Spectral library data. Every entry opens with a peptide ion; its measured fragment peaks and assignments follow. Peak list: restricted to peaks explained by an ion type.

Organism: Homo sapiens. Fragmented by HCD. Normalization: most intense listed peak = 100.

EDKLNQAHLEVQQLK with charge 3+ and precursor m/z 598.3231
101.071 19 imm Q
102.055 11 a1
110.071 55 imm H
129.102 100 y1-H2O
130.086 15 y1-NH3
147.113 27 y1
260.196 11 y2
459.725 12 b8-H2O++
468.246 9 b4-H2O
497.788 9 y8++
592.319 35 p-H2O+++
654.355 13 y11++
694.348 10 b12-H2O++
710.893 18 y12++
744.424 19 y6
857.507 17 y7
994.571 8 y8
Chance of being right: 0.99